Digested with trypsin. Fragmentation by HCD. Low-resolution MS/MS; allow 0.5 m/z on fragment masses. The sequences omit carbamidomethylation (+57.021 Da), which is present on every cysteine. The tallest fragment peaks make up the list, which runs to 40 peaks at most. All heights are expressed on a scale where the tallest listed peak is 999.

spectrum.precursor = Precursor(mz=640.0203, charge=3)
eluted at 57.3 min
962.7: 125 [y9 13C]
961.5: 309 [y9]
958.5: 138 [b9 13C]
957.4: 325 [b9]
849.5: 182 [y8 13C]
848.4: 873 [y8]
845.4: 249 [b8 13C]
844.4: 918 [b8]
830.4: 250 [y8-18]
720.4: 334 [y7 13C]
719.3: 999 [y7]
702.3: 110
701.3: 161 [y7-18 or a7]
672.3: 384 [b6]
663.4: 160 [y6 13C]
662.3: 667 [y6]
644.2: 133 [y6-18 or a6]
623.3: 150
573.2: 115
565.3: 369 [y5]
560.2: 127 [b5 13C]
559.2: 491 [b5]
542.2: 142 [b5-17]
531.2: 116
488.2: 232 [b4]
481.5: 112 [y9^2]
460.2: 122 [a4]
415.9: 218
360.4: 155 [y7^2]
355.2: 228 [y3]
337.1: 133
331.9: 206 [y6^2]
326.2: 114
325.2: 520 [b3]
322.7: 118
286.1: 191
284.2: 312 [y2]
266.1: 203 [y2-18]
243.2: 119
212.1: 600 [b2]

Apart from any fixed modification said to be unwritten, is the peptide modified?
None.

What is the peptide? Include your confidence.
PNIYAIGDIIEGPPLAHK
Confidence: high, 99%

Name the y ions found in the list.
y2, y3, y5, y6, y7, y8 and y9.

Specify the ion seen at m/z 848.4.
Ion: y8. m/z: 848.4. Corresponds to the last 8 residues (EGPPLAHK), charge 1+.

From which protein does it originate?
Dihydrolipoyl dehydrogenase (pdhD, P21880), residues 308 to 325.

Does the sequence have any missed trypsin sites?
Zero.